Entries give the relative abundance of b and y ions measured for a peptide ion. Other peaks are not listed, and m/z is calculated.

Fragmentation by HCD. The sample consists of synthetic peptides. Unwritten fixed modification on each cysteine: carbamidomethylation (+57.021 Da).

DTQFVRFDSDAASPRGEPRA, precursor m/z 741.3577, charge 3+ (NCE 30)
217.082:20 (b2)
343.209:999 (y3)
345.140:30 (b3)
391.717:30 (y7^2)
435.233:10 (y8^2)
470.752:70 (y9^2)
492.209:40 (b4)
506.270:889 (y10^2)
529.273:20 (y5)
606.270:10 (b10^2)
607.300:200 (y12^2)
641.789:20 (b11^2)
664.813:20 (y13^2)
677.307:10 (b12^2)
738.347:70 (y14^2)
747.378:30 (b6)
875.911:20 (b16^2)
940.432:979 (b17^2)
1009.474:110 (b8)
1096.506:20 (b9)
1211.533:280 (b10)
1353.607:20 (b12)

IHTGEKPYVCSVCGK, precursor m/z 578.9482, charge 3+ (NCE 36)
147.113:130 (y1)
204.134:220 (y2)
251.150:999 (b2)
352.198:100 (b3)
364.165:619 (y3)
463.233:160 (y4)
535.244:470 (y9^2)
550.265:270 (y5)
599.291:60 (y10^2)
710.296:460 (y6)
742.847:110 (y13^2)
809.364:360 (y7)
811.377:60 (y14^2)
972.428:200 (y8)
1069.480:679 (y9)
1197.575:40 (y10)

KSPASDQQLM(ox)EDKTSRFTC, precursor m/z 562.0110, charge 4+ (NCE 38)
157.097:67 (b3^2)
179.048:999 (y1)
216.134:160 (b2)
280.096:147 (y2)
313.187:147 (b3)
357.674:40 (b7^2)
384.224:240 (b4)
427.165:40 (y3)
450.224:80 (y7^2)
471.256:93 (b5)
507.737:133 (y8^2)
572.259:120 (y9^2)
583.266:133 (y4)
586.283:320 (b6)
645.776:333 (y10^2)
670.298:573 (y5)
702.318:213 (y11^2)
714.342:120 (b7)
766.348:40 (y12^2)
771.345:706 (y6)
842.400:67 (b8)
899.440:293 (y7)
1014.467:213 (y8)
1143.510:173 (y9)

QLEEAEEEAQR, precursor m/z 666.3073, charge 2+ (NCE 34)
175.119:360 (y1)
242.150:200 (b2)
303.178:100 (y2)
371.193:90 (b3)
374.215:390 (y3)
503.257:410 (y4)
632.300:569 (y5)
761.342:619 (y6)
832.380:879 (y7)
961.422:609 (y8)
1090.465:999 (y9)
1203.549:100 (y10)

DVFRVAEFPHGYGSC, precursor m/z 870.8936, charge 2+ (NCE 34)
179.048:420 (y1)
215.103:70 (b2)
266.081:280 (y2)
323.102:240 (y3)
362.171:20 (b3)
409.214:80 (b7^2)
482.748:80 (b8^2)
486.165:100 (y4)
518.272:160 (b4)
531.274:90 (b9^2)
543.187:170 (y5)
599.804:589 (b10^2)
617.341:50 (b5)
628.315:869 (b11^2)
680.246:280 (y6)
688.378:130 (b6)
709.846:210 (b12^2)
738.357:210 (b13^2)
763.846:30 (y13^2)
777.298:400 (y7)
781.873:110 (b14^2)
813.380:60 (y14^2)
817.420:879 (b7)
924.367:70 (y8)
964.489:999 (b8)
1053.409:20 (y9)
1061.542:90 (b9)
1124.447:30 (y10)
1198.600:230 (b10)
1223.515:20 (y11)
1255.622:60 (b11)